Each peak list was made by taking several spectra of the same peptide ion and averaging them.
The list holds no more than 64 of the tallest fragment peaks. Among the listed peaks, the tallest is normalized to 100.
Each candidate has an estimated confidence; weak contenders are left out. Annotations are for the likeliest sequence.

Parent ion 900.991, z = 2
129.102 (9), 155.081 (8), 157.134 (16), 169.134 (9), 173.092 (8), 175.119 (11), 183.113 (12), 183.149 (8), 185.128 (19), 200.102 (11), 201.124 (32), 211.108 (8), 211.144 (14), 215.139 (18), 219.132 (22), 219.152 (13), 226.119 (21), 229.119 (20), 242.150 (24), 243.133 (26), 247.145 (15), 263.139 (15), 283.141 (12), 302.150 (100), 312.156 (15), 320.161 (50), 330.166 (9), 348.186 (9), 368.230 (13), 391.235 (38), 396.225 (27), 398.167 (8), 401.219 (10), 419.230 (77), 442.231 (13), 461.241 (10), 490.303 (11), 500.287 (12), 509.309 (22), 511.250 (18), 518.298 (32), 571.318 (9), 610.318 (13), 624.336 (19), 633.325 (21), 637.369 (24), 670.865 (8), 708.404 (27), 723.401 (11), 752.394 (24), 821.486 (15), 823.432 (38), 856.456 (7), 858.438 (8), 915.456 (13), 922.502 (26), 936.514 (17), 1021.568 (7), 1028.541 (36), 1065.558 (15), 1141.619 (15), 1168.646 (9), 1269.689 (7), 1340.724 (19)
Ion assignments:
* 219.132 = y2
* 173.092 = b2
* 320.161 = b3
* 419.230 = b4
* 518.298 = b5
* 633.325 = b6
* 858.438 = b8
* 915.456 = b9
* 1028.541 = b10
* 1141.619 = b11
* 1269.689 = b12
* 1340.724 = b13
* 201.124 = y2-H2O
* 330.166 = y3-H2O
* 155.081 = b2-H2O
* 302.150 = b3-H2O
* 401.219 = b4-H2O
* 500.287 = b5-H2O
* 391.235 = a4
* 490.303 = a5
* 157.134 = int. AI-CO
* 185.128 = int. AI
* 200.102 = int. QA
* 211.108 = int. EV-H2O
* 215.139 = int. IE-CO
* 219.152 = int. FV-CO
* 226.119 = int. PQ
* 229.119 = int. EV
* 242.150 = int. IQ
* 243.133 = int. IE
* 247.145 = int. FV
* 283.141 = int. PQG
* 312.156 = int. VDP
* 348.186 = int. TFV
* 396.225 = int. PQGI
* 398.167 = int. DPQG
* 442.231 = int. QAIE
* 461.241 = int. FVVD
* 509.309 = int. PQGII
* 637.369 = int. PQGIIQ
Likeliest peptide: ATFVVDPQGIIQAIEVT
Estimated probability: 99%
Runners-up: none
Modified residues: none; Monoisotopic mass: 1799.9669 Da; Intensity explained: 71%; Bonds covered: 12 of 16; Protein's organism: Escherichia coli; Order taken from the database: A1-T2, P7-Q8, I14-E15, V16-T17

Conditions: Sample species: Escherichia coli. Fragmentation technique: HCD.